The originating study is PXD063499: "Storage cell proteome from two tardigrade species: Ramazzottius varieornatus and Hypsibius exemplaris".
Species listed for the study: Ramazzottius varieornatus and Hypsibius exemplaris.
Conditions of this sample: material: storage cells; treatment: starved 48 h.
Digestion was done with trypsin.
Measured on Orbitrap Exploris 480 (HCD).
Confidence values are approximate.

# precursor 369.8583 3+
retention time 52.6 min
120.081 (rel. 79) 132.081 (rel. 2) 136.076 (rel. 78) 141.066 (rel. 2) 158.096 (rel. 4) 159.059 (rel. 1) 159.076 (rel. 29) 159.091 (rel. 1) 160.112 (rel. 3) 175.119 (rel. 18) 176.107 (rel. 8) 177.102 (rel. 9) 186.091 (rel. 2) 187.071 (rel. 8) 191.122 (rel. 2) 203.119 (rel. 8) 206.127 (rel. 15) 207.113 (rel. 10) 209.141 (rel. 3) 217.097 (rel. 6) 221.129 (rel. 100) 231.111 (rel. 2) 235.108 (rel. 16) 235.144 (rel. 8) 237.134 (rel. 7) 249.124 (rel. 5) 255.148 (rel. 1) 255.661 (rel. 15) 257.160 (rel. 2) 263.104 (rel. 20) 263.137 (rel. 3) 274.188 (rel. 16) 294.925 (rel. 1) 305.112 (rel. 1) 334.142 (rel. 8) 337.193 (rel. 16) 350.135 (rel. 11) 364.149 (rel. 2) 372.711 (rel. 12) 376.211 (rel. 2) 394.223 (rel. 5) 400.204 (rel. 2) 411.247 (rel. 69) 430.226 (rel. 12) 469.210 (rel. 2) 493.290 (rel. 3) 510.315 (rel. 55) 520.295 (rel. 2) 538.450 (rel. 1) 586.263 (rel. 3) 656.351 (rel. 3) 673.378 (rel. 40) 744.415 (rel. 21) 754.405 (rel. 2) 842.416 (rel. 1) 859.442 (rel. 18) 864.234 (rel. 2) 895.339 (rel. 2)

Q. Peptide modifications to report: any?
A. Negative.

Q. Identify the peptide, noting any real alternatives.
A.
1. TFDAYVHVR: high

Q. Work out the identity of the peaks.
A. 175.12 = y1; 274.19 = y2; 411.25 = y3; 206.13 = y3++; 510.32 = y4; 255.66 = y4++; 673.38 = y5; 337.19 = y5++; 744.42 = y6; 372.71 = y6++; 859.44 = y7; 430.23 = y7++; 249.12 = b2; 364.15 = b3; 257.16 = y2-NH3; 394.22 = y3-NH3; 493.29 = y4-NH3; 656.35 = y5-NH3; 842.42 = y7-NH3; 231.11 = b2-H2O; 221.13 = a2; 159.08 = int. DA-CO; 187.07 = int. DA; 207.11 = int. AY-CO; 209.14 = int. VH-CO; 235.11 = int. AY; 235.14 = int. YV-CO; 237.13 = int. VH; 263.10 = int. FD; 263.14 = int. YV; 334.14 = int. FDA; 350.14 = int. DAY; 120.08 = F immonium; 136.08 = Y immonium

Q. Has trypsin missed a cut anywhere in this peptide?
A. No.

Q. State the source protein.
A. 60S ribosomal protein L13 (RvY_18498-1, A0A1D1W604, Ramazzottius varieornatus), residues 175 to 183.

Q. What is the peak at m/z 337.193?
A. m/z: 337.193 | Ion: y5++ | Description: the last 5 residues (YVHVR), charge 2+